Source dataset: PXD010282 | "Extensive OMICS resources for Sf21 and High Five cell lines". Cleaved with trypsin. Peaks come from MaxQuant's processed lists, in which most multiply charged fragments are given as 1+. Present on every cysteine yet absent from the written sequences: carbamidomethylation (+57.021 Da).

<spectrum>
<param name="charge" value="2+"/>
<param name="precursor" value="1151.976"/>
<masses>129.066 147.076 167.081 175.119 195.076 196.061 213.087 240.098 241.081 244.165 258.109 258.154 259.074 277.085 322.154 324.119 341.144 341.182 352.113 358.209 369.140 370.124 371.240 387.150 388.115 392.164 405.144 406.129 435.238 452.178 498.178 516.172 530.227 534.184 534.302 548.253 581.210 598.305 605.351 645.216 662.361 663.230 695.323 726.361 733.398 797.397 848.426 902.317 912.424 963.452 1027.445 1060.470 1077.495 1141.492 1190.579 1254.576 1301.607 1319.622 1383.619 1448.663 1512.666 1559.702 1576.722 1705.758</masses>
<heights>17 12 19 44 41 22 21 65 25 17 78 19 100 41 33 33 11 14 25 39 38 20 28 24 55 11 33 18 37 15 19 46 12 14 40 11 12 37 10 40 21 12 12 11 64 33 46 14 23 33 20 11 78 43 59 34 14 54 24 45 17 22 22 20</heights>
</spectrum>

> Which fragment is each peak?
y1 +R 175.119, y2 +M(ox) 322.154, y3 +L 435.238, y4 +Y 598.305, y5 +Q 726.361, y6 +A 797.397, y7 +D 912.424, y8 +D 1027.445, y9 +N 1141.492, y10 +L 1254.576, y11 +E 1383.619, y12 +E 1512.666, b2 +EM(ox) 277.085, b3 +E 406.129, b4 +Q 534.184, b5 +E 663.230, y2-CH4SO 258.154, y3-CH4SO 371.240, y4-CH4SO 534.302, y5-CH4SO 662.361, y6-CH4SO 733.398, y7-CH4SO 848.426, y8-CH4SO 963.452, y9-CH4SO 1077.495, y10-CH4SO 1190.579, y11-CH4SO 1319.622, y12-CH4SO 1448.663, y13-CH4SO 1576.722, y14-CH4SO 1705.758, b2-CH4SO 213.087, b2-H2O 259.074, b3-H2O 388.115, b4-H2O 516.172, b5-H2O 645.216, b7-H2O 902.317, int EQE-H2O 369.140, int EQE 387.150, int M(ox)EQ 405.144

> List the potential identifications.
EM(ox)EQEQEELNDDAQYLM(ox)R
Assignment confidence: near certain

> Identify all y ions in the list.
y1, y2, y3, y4, y5, y6, y7, y8, y9, y10, y11 and y12.

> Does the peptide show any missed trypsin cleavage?
No site was missed.